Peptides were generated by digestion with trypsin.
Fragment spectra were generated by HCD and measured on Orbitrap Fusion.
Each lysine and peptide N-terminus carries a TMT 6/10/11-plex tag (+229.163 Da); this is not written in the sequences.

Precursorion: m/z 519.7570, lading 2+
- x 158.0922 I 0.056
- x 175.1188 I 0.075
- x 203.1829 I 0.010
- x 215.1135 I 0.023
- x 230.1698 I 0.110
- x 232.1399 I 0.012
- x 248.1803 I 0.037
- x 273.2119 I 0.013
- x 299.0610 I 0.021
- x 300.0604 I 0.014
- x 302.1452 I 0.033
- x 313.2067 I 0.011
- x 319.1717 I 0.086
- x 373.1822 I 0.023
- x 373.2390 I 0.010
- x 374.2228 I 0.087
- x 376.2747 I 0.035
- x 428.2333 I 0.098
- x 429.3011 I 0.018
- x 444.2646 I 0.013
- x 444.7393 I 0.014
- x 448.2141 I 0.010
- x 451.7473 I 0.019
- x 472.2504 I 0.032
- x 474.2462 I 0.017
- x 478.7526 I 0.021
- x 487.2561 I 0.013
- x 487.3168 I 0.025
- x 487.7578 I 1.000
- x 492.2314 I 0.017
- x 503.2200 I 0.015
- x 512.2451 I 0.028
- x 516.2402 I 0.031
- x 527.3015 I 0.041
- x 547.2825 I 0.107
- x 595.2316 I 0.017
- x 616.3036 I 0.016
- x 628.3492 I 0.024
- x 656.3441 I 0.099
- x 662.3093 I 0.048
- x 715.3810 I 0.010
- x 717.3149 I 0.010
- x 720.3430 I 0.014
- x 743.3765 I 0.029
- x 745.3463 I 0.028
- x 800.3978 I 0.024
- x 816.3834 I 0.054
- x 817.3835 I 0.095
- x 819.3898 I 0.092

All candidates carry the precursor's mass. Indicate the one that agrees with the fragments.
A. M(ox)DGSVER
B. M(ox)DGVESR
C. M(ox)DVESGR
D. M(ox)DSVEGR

Answer: C, M(ox)DVESGR. b and y ions matched in the spectrum: 4 for A, 4 for B, 8 for C and 5 for D.

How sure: 99%
Ions assigned: 487.7578: prec-CH4SO++, 230.1698: tag ion, 547.2825: y5+, 656.3441: b4-CH4SO+, 428.2333: b2-CH4SO+, 319.1717: y3+, 175.1188: y1+, 158.0922: y1-NH3+, 662.3093: y6+, 527.3015: b3-CH4SO+, 302.1452: y3-NH3+, 743.3765: b5-CH4SO+, 800.3978: b6-CH4SO+, 215.1135: y2-NH3+, 492.2314: b2+, 720.3430: b4+, 232.1399: y2+, 448.2141: y4+